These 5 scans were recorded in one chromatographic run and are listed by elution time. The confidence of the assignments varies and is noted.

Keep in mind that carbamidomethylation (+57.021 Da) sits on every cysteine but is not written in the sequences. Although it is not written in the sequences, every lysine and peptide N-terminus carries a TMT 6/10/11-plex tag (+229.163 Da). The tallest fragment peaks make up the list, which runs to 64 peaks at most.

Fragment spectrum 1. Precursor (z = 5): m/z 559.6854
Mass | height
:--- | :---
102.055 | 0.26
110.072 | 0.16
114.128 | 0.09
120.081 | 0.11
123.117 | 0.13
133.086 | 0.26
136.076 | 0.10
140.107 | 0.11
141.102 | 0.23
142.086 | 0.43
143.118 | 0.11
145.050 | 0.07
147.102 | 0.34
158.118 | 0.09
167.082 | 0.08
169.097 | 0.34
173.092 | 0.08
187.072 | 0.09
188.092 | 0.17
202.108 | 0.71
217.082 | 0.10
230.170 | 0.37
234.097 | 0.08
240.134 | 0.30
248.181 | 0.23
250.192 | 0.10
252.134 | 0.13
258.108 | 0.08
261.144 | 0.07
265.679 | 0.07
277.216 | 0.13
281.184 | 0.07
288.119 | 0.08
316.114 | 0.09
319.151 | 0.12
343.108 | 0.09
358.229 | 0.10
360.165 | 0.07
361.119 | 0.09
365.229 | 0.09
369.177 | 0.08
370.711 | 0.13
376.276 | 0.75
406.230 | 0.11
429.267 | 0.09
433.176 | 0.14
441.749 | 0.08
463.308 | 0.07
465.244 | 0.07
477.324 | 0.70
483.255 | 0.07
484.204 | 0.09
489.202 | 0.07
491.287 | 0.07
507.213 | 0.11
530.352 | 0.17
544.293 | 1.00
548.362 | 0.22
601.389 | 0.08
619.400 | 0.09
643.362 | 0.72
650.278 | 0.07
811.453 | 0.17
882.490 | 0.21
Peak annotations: 376.276 (y1), 477.324 (y2), 548.362 (y3), 619.400 (y4), 358.229 (b1), 429.267 (b2), 544.293 (b3), 643.362 (b4), 811.453 (b6), 882.490 (b7), 530.352 (y3-H2O), 265.679 (y3-H2O²⁺), 601.389 (y4-H2O), 240.134 (int PAA), 258.108 (int DAA), 288.119 (int TDA), 316.114 (int AED), 369.177 (int PAAE), 484.204 (int PAAED), 102.055 (imm(E)), 230.170 (whole tag)
Interpretation: QADVPAAVTDAAATT[Phospho]PAAEDAATK, tentative, 55%; or QADVPAAVT[Phospho]DAAATTPAAEDAATK, doubtful, 15%; or QADVPAAVTDAAAT[Phospho]TPAAEDAATK, doubtful, 15%
Positional isomers that this scan does not fully resolve.
Protein's organism: Mus musculus

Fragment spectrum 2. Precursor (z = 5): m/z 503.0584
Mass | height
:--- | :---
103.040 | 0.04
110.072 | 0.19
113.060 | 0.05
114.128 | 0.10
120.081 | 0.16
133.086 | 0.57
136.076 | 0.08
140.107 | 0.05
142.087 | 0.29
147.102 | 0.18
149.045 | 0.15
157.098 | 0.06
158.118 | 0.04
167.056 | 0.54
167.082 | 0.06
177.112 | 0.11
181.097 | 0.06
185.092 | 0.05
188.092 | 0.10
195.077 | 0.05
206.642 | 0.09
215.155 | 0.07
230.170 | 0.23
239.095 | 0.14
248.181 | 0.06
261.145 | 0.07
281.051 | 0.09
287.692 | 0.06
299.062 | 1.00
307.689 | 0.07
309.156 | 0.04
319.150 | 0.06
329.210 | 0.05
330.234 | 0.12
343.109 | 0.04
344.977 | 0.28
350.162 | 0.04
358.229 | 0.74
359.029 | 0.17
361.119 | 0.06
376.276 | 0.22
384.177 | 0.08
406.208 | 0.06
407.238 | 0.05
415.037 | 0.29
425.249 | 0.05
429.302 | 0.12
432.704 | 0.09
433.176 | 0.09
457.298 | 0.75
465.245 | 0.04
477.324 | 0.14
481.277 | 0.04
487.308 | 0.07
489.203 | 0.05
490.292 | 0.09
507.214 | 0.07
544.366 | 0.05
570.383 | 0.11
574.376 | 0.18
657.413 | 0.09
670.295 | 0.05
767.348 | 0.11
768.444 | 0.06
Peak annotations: 376.276 (y1), 477.324 (y2), 574.376 (y3), 287.692 (y3²⁺), 358.229 (b1), 457.298 (b2), 570.383 (b3), 657.413 (y4-H3PO4), 329.210 (y4-H3PO4²⁺), 490.292 (y7-H3PO4²⁺), 330.234 (a1), 429.302 (a2), 110.072 (imm(H)), 120.081 (imm(F)), 230.170 (whole tag)
Interpretation: QVLPSGASHFT[Phospho]PPQT[Phospho]PTK, tentative, 60%; or QVLPSGAS[Phospho]HFTPPQT[Phospho]PTK, doubtful, 20%; or QVLPS[Phospho]GASHFTPPQT[Phospho]PTK, doubtful, 10%
Positional isomers that this scan does not fully resolve.
Protein's organism: Mus musculus

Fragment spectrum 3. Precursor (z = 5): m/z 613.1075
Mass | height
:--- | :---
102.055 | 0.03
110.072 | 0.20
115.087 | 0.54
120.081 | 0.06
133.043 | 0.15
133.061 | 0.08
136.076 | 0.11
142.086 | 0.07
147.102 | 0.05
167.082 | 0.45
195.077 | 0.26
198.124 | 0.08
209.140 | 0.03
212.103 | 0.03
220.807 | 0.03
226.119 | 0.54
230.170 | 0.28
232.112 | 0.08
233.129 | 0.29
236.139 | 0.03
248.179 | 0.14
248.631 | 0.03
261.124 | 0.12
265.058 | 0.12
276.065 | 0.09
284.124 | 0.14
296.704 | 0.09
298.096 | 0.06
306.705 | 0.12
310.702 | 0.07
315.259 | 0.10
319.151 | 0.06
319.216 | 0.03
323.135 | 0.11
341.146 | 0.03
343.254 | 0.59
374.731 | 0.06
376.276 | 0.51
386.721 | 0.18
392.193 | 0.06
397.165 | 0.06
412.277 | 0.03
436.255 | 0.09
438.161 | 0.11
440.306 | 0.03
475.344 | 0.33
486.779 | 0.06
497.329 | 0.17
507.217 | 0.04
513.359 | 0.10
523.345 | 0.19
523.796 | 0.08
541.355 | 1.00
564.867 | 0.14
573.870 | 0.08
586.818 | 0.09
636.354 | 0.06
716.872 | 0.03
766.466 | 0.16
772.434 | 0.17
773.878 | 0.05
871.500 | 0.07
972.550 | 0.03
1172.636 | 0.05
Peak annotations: 376.276 (y1), 475.344 (y2), 306.705 (y3²⁺), 772.434 (y4), 386.721 (y4²⁺), 871.500 (y5), 436.255 (y5²⁺), 972.550 (y6), 486.779 (y6²⁺), 1172.636 (y8), 586.818 (y8²⁺), 636.354 (y9²⁺), 773.878 (y11²⁺), 343.254 (b1), 440.306 (b2), 541.355 (b3), 766.466 (b5), 523.345 (b3-H2O), 315.259 (a1), 513.359 (a3), 198.124 (int PQ-CO), 226.119 (int PQ), 233.129 (int PY-CO), 261.124 (int PY), 265.058 (int PS[Phospho]), 276.065 (int DC), 298.096 (int CH), 341.146 (int PQD), 397.165 (int VCH), 102.055 (imm(E)), 110.072 (imm(H)), 133.043 (imm(C(cam))), 136.076 (imm(Y)), 230.170 (whole tag)
Interpretation: LPTPQPYPS[Phospho]PQDCVEATVCHVK, leaning, 80%; or LPTPQPY[Phospho]PSPQDCVEATVCHVK, doubtful, 15%
Positional isomers that this scan does not fully resolve.
Protein's organism: Mus musculus

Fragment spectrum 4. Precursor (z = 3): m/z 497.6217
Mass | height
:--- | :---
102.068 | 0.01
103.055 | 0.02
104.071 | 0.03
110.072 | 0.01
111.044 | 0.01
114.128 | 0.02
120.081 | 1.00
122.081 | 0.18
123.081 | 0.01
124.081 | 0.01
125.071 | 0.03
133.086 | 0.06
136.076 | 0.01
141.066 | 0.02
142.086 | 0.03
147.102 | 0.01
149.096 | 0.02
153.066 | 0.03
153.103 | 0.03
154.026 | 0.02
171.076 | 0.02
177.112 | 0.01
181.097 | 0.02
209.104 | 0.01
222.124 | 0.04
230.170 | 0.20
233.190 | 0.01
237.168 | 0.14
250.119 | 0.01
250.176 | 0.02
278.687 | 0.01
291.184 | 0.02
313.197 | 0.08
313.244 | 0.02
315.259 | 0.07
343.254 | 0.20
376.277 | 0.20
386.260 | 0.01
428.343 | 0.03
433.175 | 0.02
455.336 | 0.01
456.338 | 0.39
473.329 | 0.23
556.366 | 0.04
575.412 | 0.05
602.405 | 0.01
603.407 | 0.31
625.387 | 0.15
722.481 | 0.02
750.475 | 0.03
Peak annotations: 376.277 (y1), 473.329 (y2), 237.168 (y2²⁺), 343.254 (b1), 456.338 (b2), 603.407 (b3), 750.475 (b4), 556.366 (y3-H3PO4), 278.687 (y3-H3PO4²⁺), 315.259 (a1), 428.343 (a2), 575.412 (a3), 722.481 (a4), 120.081 (imm(F)), 230.170 (whole tag)
Interpretation: ILFFST[Phospho]PK, fairly confident, 90%; or ILFFS[Phospho]TPK, doubtful, 5%
Positional isomers that this scan does not fully resolve.
Cleavages seen: 6 of 7 | Protein's organism: Mus musculus

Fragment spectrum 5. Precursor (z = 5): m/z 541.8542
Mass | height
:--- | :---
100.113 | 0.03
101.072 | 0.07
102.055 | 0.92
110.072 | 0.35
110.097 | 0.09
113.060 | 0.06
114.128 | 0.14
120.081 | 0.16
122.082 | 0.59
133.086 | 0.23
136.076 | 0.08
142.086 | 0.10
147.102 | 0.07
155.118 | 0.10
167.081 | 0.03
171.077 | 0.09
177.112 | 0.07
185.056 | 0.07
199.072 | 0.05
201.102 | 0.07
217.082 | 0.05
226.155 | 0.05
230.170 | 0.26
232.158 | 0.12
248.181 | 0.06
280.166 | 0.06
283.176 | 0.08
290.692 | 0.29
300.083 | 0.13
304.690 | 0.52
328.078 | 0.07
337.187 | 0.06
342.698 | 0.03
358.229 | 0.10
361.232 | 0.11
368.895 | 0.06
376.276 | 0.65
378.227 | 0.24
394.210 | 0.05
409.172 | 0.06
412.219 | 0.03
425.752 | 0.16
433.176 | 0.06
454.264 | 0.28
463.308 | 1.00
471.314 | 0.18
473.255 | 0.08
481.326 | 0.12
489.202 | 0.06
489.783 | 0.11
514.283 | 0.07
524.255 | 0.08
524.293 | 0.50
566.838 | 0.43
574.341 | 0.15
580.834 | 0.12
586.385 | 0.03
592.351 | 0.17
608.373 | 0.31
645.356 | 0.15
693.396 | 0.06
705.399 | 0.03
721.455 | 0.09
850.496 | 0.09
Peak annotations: 376.276 (y1), 463.308 (y2), 232.158 (y2²⁺), 592.351 (y3), 693.396 (y4), 358.229 (b1), 471.314 (b2), 608.373 (b3), 304.690 (b3²⁺), 721.455 (b4), 361.232 (b4²⁺), 850.496 (b5), 425.752 (b5²⁺), 454.264 (b6²⁺), 489.783 (b7²⁺), 574.341 (y3-H2O), 524.293 (b8-H3PO4²⁺), 580.834 (b9-H3PO4²⁺), 645.356 (b10-H3PO4²⁺), 199.072 (int DT-H2O), 217.082 (int DT), 101.072 (imm(Q)), 102.055 (imm(E)), 110.072 (imm(H)), 230.170 (whole tag)
Interpretation: QLHIEGAS[Phospho]LELS[Phospho]DDDTESK, fairly confident, 95%
Cleavages seen: 11 of 18 | Protein's organism: Mus musculus

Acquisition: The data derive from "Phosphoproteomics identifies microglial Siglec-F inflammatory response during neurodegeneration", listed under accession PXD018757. Derived from Mus musculus. Recorded for this sample: method: TMT labelled, phosphopeptide enrichment, LC-MS/MS. The protease used was trypsin. Fragmentation was done with HCD.